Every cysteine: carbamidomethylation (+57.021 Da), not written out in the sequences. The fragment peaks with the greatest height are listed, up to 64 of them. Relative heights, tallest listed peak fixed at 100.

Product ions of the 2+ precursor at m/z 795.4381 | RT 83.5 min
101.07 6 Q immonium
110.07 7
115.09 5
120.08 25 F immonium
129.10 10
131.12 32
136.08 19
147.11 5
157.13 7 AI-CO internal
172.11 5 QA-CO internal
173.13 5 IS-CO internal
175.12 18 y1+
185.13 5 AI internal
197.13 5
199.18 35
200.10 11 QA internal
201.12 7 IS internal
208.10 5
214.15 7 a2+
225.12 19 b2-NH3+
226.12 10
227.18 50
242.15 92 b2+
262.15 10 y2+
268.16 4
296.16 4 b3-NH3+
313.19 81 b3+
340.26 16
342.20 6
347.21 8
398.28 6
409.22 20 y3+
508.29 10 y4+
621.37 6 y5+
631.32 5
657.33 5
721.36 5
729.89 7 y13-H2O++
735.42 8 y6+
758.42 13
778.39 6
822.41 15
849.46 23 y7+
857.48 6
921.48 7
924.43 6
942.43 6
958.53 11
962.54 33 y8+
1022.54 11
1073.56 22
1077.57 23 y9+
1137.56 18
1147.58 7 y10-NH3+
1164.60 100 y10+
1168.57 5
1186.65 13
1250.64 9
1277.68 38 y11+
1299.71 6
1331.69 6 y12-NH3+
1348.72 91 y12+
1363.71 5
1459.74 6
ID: IQAISDLNNLVFSR - 99%
Elemental formula: C70H116N20O22; Calculated mass: 1588.8573 Da; Mass error: +2.7 ppm; Share of listed intensity explained: 63%; Backbone bonds with an ion: 12 of 13; Taxon: Homo sapiens; Residues whose order the peaks leave open: I1-Q2
Further peaks fit a co-eluting peptide: LLLLDTVTM[+15.9949]QVTAR [z=2] - b2+ 227.18, b3+ 340.26, y3+ 347.21, y6+ 721.36, y7+ 822.41, y8+ 921.48, y10+ 1137.56, y11+ 1250.64

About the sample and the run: Derived from Homo sapiens. Conditions of this sample: material: liver tissue; method: LC-MS/MS, Q Exactive HF. MS2 fragmentation method: HCD.